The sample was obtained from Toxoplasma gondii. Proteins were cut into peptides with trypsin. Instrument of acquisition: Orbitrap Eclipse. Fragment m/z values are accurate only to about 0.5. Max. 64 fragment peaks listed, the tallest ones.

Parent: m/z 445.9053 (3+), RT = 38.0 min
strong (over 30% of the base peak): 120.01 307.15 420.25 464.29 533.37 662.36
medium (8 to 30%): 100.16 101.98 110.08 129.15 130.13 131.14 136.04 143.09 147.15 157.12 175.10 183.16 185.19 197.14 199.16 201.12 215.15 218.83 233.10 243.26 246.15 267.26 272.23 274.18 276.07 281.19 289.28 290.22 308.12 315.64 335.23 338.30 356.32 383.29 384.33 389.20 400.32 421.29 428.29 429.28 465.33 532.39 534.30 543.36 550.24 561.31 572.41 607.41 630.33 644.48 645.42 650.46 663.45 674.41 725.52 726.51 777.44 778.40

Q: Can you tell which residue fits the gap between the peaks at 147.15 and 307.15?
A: Taking the difference yields 160.00, in agreement with cysteine (C) with carbamidomethylation, residue mass 160.03.

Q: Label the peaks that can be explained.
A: 147.15 -> y1 +K, 307.15 -> y2 +C[+57.0215], 420.25 -> y3 +L, 533.37 -> y4 +I, 662.36 -> y5 +E, 276.07 -> b2 +KM[+15.9949], 464.29 -> b4 +ST, 561.31 -> b5 +P, 281.19 -> b5^2+, 674.41 -> b6 +I, 129.15 -> y1-H2O, 335.23 -> a3, 421.29 -> y3 13C, 465.33 -> b4 13C, 534.30 -> y4 13C, 663.45 -> y5 13C

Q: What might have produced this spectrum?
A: KM[+15.9949]STPIEILC[+57.0215]K (0.99)

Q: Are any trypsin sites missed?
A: 1 missed: after K1.

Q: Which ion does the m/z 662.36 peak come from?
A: The signal at m/z 662.36 is annotated y5: the last 5 residues (EILCK), charge 1+.